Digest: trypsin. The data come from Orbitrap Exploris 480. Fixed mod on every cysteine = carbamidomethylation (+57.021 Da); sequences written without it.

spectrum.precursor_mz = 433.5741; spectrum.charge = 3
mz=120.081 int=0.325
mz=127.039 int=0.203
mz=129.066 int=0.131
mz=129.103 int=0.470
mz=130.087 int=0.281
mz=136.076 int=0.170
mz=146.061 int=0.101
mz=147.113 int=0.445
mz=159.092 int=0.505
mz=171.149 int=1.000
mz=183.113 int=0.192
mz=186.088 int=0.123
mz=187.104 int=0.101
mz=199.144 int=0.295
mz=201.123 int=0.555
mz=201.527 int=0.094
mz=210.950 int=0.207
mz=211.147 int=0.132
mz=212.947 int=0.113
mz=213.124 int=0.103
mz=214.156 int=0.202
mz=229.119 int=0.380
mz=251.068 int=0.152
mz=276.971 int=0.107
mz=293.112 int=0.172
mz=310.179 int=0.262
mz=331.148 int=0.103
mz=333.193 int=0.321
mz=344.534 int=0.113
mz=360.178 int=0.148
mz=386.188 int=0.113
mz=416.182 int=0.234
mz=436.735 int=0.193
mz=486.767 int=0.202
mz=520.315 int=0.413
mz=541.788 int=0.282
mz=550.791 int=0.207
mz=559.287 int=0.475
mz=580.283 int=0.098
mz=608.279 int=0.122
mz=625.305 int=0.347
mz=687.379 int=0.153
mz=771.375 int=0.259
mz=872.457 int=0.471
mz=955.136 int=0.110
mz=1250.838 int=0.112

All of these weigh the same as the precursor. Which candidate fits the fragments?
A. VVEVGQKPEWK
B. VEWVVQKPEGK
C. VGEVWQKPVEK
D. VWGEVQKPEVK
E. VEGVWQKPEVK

The peptide is VVEVGQKPEWK (A). b and y ions that find a matching peak: 8 for A, 2 for B, 1 for C, 1 for D and 2 for E.

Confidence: 0.99
Matched peaks: y1 +K = 147.113, y2 +W = 333.193, y4 +PE = 559.287, y5 +K = 687.379, y7 +GQ = 872.457, y7++ = 436.735, y9++ +EV = 550.791, b2 +VV = 199.144, y1-H2O = 129.103, y1-NH3 = 130.087, y9-H2O++ = 541.788, b3-H2O = 310.179, a2 = 171.149, GQ internal = 186.088, VE-CO internal = 201.123, VE internal = 229.119, W immonium = 159.092